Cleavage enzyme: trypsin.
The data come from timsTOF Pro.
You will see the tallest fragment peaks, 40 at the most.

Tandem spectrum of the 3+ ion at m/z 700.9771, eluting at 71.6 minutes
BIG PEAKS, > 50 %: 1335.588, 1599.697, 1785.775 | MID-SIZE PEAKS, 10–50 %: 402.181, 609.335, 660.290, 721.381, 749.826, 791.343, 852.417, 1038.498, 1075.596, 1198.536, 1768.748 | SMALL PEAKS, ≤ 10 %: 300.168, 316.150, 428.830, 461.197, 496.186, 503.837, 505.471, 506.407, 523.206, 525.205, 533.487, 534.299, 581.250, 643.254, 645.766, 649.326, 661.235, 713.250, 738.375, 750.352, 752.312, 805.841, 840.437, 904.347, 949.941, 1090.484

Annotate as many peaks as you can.
300.168 is internal-IW | 316.150 is b3 | 609.335 is y5 | 738.375 is y6 | 749.826 is y11++ | 791.343 is y12-H2O++ | 852.417 is y7 | 949.941 is y14++ | 1038.498 is y8 | 1198.536 is y9 | 1335.588 is y10 | 1599.697 is y12 | 1768.748 is y13-NH3 | 1785.775 is y13

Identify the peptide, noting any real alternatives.
DSIWTYHC[Carbamidomethyl]WNEAYLSR
Probability: 99%
Close rivals: none

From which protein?
Coagulation factor XIII A chain (LOC106578630, A0A1S3NCB4, Salmo salar), residues 267 to 282 (not unique: other genes encoding it, 1).

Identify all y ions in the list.
y5, y6, y7, y8, y9, y10, y11, y12, y13 and y14.

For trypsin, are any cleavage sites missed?
There are none.

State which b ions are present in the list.
b3.